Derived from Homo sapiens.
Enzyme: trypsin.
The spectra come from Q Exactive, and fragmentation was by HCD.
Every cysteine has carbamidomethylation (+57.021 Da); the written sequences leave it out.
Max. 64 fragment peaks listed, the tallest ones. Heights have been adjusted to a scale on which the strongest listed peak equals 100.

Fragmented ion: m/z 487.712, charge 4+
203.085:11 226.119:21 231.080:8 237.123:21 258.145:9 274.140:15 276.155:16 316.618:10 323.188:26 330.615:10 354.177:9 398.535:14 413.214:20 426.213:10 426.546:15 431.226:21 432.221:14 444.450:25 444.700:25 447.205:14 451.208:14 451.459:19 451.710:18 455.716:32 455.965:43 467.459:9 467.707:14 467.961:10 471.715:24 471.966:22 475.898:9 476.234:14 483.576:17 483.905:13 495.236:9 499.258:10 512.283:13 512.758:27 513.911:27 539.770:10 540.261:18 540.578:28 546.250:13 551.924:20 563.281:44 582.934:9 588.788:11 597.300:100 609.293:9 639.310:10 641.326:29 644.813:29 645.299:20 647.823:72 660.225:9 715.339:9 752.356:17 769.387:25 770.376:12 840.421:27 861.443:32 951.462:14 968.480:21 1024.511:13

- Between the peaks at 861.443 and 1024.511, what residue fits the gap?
  Delta = 163.068; match: tyrosine (Y) (residue mass 163.063).

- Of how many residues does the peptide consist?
  It contains 16 residues.

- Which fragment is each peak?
  276.155: y2; 323.188: y5^2; 861.443: y7; 431.226: y7^2; 1024.511: y8; 512.758: y8^2; 563.281: y9^2; 644.813: y10^2; 475.898: y11^3; 513.911: y13^3; 551.924: y14^3; 660.225: b6; 330.615: b6^2; 258.145: y2-18; 231.080: b2-64; 471.715: precursor-64^4; 471.966: precursor-64^4 13C; 476.234: y11^3 13C

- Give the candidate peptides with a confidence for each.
  M[+15.9949]M[+15.9949]NGGHYTYSENRVEK, secure, 99%